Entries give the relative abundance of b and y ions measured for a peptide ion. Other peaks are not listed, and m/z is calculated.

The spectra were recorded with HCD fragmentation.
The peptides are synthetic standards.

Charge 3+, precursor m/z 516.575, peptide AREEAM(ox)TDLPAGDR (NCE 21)
258.1323(56) y5^2
314.6743(5) y6^2
347.1674(4) y3
352.6552(11) b6^2
403.1791(4) b7^2
418.2045(6) y4
422.7116(1) y8^2
460.6925(41) b8^2
486.2307(2) b4
496.2293(1) y9^2
515.2573(100) y5
517.2346(24) b9^2
557.2678(6) b5
565.7610(1) b10^2
628.3413(10) y6
704.3032(6) b6
743.3682(4) y7
844.4159(4) y8
920.3778(22) b8
1033.4619(12) b9

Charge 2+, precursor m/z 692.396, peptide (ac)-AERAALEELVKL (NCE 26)
132.1019(1) y1
260.1969(100) y2
359.2653(16) y3
392.2034(2) b7^2
399.1987(3) b3
456.7247(16) b8^2
472.3493(7) y4
513.2667(19) b9^2
541.2729(3) b5
562.8010(10) b10^2
571.3506(5) y10^2
601.3920(7) y5
626.8484(2) b11^2
654.3569(7) b6
730.4345(2) y6
783.3995(10) b7
912.4421(27) b8
1025.5262(33) b9
1124.5946(95) b10
1252.6896(1) b11

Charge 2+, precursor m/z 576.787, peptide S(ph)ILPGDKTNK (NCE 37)
147.1128(6) y1
261.1557(5) y2
281.0897(26) b2
362.2034(10) y3
380.2034(44) y7^2
394.1738(5) b3
436.7455(5) y8^2
490.2984(9) y4
605.3253(3) y5
662.3468(16) y6
759.3995(100) y7
872.4836(8) y8

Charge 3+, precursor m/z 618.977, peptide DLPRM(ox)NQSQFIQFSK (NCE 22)
229.1183(19) b2
234.1448(2) y2
381.2133(5) y3
436.2082(11) b7^2
449.2451(3) y7^2
479.7242(11) b8^2
492.7611(1) y8^2
509.2718(7) y4
543.7535(8) b9^2
617.2877(12) b10^2
622.3559(12) y5
673.8297(2) b11^2
737.8590(1) b12^2
743.3505(3) b6
765.3801(3) y12^2
769.4243(28) y6
811.3932(1) b13^2
813.9065(100) y13^2
871.4091(4) b7
897.4828(15) y7
958.4411(3) b8
984.5149(16) y8
1086.4996(1) b9

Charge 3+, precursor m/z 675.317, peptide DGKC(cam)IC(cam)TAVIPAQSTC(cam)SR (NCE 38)
175.1190(31) y1
262.1510(4) y2
301.1506(3) b3
418.1755(4) b7^2
422.1816(5) y3
453.7085(13) y8^2
461.1813(6) b4
523.2293(7) y4
574.2654(10) b5
610.2614(18) y5
734.2960(4) b6
738.3199(22) y6
809.3571(22) y7
835.3437(5) b7
862.3998(2) y15^2
906.4098(100) y8
1005.4492(8) b9
1019.4938(6) y9
1118.5623(2) y10

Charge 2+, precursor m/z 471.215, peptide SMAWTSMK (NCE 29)
147.1128(15) y1
219.0798(32) b2
278.1533(8) y2
290.1169(5) b3
365.1853(16) y3
466.2330(24) y4
652.3123(32) y5
723.3494(100) y6
854.3899(4) y7

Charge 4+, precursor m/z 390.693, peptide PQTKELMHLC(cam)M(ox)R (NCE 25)
175.1190(15) y1
226.1186(67) b2
228.1343(22) b4^2
292.6556(33) b5^2
298.1382(41) y4^2
322.1544(11) y2
322.5006(33) b8^3
327.1663(44) b3
349.1976(4) b6^2
366.6676(63) y5^2
414.7178(4) b7^2
432.1879(78) y6^2
445.5508(26) y10^3
482.1850(44) y3
483.2473(100) b8^2
488.2370(26) y11^3
488.7299(63) y7^2
539.7893(4) b9^2
553.2512(56) y8^2
584.3038(4) b5
595.2690(48) y4
617.2987(11) y9^2
732.3280(19) y5

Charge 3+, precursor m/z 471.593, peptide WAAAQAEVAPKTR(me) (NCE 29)
189.1346(7) y1
258.1237(36) b2
258.1686(26) y4^2
290.1823(4) y2
293.6872(12) y5^2
329.1608(12) b3
343.2214(12) y6^2
407.7427(6) y7^2
418.2773(6) y3
443.2613(24) y8^2
507.2906(26) y9^2
515.3300(100) y4
528.2565(2) b5
542.8091(52) y10^2
578.3276(76) y11^2
586.3671(82) y5
599.2936(3) b6
613.8462(60) y12^2
685.4355(59) y6
728.3362(4) b7
814.4781(52) y7
885.5153(62) y8
1013.5738(6) y9
1084.6110(2) y10

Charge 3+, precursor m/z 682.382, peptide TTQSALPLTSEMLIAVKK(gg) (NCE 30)
203.1026(22) b2
261.1557(31) y1
331.1612(4) b3
336.7238(3) y5^2
389.2507(63) y2
418.1932(5) b4
458.7860(2) y7^2
488.3191(47) y3
559.3562(100) y4
602.3144(33) b6
617.3472(4) y10^2
672.4403(90) y5
673.8892(4) y11^2
699.3672(6) b7
722.4156(51) y12^2
778.9576(15) y13^2
785.5244(42) y6
812.4512(8) b8
857.9922(3) y15^2
913.4989(11) b9
916.5648(24) y7
1045.6074(8) y8
1129.5735(7) b11
1132.6394(14) y9
1233.6871(18) y10
1260.6140(6) b12
1346.7712(4) y11
1443.8240(13) y12

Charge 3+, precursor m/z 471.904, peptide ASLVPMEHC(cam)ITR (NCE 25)
159.0764(4) b2
272.1605(4) b3
371.2289(2) b4
473.7153(3) y7^2
513.2308(1) b9^2
522.2417(100) y8^2
549.2814(2) y4
571.7759(17) y9^2
628.3179(4) y10^2
671.8339(3) y11^2
686.3403(4) y5
815.3829(5) y6
946.4233(2) y7
1043.4761(5) y8